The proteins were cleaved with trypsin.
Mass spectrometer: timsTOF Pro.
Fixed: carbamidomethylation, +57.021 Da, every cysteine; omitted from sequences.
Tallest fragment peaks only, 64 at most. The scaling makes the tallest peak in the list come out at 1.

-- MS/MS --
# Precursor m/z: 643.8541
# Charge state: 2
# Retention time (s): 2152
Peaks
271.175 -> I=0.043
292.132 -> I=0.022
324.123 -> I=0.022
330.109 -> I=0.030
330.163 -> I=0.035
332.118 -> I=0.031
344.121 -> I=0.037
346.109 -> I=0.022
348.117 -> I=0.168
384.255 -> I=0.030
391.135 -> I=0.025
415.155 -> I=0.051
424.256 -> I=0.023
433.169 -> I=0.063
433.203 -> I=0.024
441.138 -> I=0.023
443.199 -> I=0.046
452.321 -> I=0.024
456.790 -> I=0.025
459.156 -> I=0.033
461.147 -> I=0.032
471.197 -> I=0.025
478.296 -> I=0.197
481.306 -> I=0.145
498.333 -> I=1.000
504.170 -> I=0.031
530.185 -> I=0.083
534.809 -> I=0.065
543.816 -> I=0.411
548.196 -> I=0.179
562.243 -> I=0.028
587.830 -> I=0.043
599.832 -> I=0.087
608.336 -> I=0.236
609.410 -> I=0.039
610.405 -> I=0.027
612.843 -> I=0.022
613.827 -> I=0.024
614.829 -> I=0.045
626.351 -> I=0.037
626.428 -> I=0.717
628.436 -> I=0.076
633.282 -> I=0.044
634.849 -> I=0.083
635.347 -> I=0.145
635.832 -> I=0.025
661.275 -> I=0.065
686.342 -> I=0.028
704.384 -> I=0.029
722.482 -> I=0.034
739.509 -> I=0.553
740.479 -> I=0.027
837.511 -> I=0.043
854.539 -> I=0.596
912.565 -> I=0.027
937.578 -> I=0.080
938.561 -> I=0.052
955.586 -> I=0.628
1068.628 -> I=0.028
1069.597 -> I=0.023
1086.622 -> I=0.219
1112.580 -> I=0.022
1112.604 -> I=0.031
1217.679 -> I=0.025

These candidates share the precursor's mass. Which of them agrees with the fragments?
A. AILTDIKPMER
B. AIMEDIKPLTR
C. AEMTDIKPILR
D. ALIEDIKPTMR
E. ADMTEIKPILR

C, which is AEMTDIKPILR. Matched ions (b and y): 2 for A, 2 for B, 13 for C, 2 for D and 7 for E.

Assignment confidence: 99%
Ions assigned:
498.333,y4
626.428,y5
955.586,y8
854.539,y7
739.509,y6
543.816,y9^2+
608.336,y10^2+
1086.622,y9
478.296,y8^2+
548.196,b5
348.117,internal MTD
481.306,y4-NH3
635.347,prec-NH3^2+
599.832,y10-NH3^2+
530.185,b5-H2O
634.849,prec-H2O^2+
937.578,y8-H2O
534.809,y9-H2O^2+
661.275,b6
433.169,b4
938.561,y8-NH3
415.155,b4-H2O
633.282,a6
837.511,y7-NH3
271.175,y2-NH3
609.410,y5-NH3
330.163,internal TDI
722.482,y6-NH3
1112.604,b10
332.118,b3
384.255,y3-NH3
330.109,internal MTD-H2O
1068.628,y9-H2O
452.321,internal IKPI
1069.597,y9-NH3